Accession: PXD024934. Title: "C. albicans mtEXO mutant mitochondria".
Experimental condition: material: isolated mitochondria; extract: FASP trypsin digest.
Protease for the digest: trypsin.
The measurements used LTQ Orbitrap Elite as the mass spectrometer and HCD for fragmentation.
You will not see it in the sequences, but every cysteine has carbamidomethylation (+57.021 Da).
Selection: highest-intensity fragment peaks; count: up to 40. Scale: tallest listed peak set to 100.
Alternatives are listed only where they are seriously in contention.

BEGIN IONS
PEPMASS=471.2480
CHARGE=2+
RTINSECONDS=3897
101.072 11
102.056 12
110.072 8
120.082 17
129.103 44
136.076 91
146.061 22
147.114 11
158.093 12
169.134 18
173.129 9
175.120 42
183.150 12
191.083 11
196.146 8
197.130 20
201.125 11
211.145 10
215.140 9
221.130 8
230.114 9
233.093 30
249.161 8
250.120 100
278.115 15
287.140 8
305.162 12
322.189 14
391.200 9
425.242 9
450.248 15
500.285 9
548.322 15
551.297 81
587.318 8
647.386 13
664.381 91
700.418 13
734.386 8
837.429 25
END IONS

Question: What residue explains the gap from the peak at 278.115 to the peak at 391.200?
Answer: It works out to 113.085, which fits leucine or isoleucine (L/I) (residue mass 113.084).

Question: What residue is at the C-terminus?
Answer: It is arginine (R).

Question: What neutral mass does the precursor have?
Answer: Mass (neutral) 940.481 Da, computed as (m/z − 1.00728) × 2.

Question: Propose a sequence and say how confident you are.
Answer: {"NYLTQFR": "confident, 99%"}

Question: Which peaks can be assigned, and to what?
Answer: 250.120 a2 | 136.076 immonium Y | 664.381 y5 | 551.297 y4 | 175.120 y1 | 197.130 internal-LT-H2O | 120.082 immonium F | 278.115 b2 | 450.248 y3 | 322.189 y2 | 305.162 y2-NH3 | 158.093 y1-NH3 | 101.072 immonium Q | 215.140 internal-LT | 391.200 b3 | 230.114 internal-TQ

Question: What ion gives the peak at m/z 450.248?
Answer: For m/z 450.248, the assignment is y3: the last 3 residues (QFR), charge 1+.

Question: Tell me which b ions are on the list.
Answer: b2 and b3.